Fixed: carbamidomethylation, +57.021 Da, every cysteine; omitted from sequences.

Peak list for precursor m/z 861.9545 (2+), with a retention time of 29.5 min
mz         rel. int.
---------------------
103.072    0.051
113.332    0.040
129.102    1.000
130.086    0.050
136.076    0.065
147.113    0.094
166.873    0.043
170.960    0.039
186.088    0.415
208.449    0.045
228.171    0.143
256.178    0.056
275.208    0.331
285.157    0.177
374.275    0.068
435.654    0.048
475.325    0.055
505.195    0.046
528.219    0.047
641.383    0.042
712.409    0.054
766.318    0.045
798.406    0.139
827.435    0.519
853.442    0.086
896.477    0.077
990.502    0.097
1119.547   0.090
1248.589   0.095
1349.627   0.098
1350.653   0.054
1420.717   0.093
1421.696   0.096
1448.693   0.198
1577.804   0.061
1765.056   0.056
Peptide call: VRQASVADYEETVKK [high]
Modified residues: none | Chemical formula: C74H123N21O26 | Calculated monoisotopic mass: 1721.8948 Da | Error: -0.2 ppm | Explained intensity: 70% | Source protein: Alpha-aminoadipic semialdehyde dehydrogenase (ALDH7A1, P49419) | Species: Homo sapiens | Precursor neutral mass: 1721.894 Da
Identified fragments: 147.113 -> y1+; 275.208 -> y2+; 374.275 -> y3+; 475.325 -> y4+; 896.477 -> y7+; 256.178 -> b2+; 641.383 -> b6+; 712.409 -> b7+; 827.435 -> b8+; 990.502 -> b9+; 1119.547 -> b10+; 1248.589 -> b11+; 1349.627 -> b12+; 1448.693 -> b13+; 129.102 -> y1-H2O+; 130.086 -> y1-NH3+; 1420.717 -> a13+; 853.442 -> p-NH3++; 228.171 -> int. VK; 136.076 -> Y immonium

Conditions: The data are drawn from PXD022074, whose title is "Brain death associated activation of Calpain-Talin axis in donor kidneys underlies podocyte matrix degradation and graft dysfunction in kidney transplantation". The sample was prepared from Homo sapiens. The sample: run type: fraction series; material: kidney cortex biopsy, pooled; fraction: gel slice 13. The proteins were cleaved with trypsin. The data come from Q Exactive HF.